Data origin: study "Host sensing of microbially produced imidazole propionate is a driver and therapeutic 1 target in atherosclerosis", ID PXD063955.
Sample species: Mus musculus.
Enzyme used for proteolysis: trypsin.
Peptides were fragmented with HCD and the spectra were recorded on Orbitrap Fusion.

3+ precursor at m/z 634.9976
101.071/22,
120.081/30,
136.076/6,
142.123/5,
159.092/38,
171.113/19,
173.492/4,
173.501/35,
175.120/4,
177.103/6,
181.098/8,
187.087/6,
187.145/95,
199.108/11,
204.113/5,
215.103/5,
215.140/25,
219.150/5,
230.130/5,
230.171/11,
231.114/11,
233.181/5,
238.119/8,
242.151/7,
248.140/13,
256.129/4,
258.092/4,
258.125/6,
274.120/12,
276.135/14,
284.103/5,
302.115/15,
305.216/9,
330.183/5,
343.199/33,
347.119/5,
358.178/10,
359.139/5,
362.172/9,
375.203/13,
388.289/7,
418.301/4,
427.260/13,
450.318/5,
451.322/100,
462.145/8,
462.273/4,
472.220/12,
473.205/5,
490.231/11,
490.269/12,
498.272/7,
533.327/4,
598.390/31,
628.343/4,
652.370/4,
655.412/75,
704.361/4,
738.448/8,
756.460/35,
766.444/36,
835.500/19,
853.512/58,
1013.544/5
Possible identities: {"TIQFVDWC(+57.02)PTGFK(+304.21)": 0.99}
Modified residues: carbamidomethylation on C8 and a TMTpro tag on K13
Molecular formula: C83[13C]7H132N18[15N]2O23S
Calculated mass: 1901.9670 Da
Precursor error: +2.1 ppm
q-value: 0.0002
Neutral mass: 1901.971 Da
Peak labels:
mz,ion
451.322,y1
598.390,y2
655.412,y3
756.460,y4
853.512,y5
427.260,y5²⁺
1013.544,y6
215.140,b2
343.199,b3
490.269,b4
704.361,b6
738.448,y4-H2O
835.500,y5-H2O
498.272,y6-H2O²⁺
187.145,a2
462.273,a4
171.113,internal-PT-CO
181.098,internal-PT-H2O
199.108,internal-PT
215.103,internal-VD
238.119,internal-PTG-H2O
242.151,internal-IQ
248.140,internal-QF-CO
256.129,internal-PTG
258.092,internal-C(+57.02)P
274.120,internal-DW-CO
276.135,internal-QF
302.115,internal-DW
347.119,internal-WC(+57.02)
359.139,internal-C(+57.02)PT
362.172,internal-FVD
375.203,internal-QFV
462.145,internal-DWC(+57.02)
490.231,internal-QFVD
101.071,Imm-Q
120.081,Imm-F
159.092,Imm-W
305.216,tag ion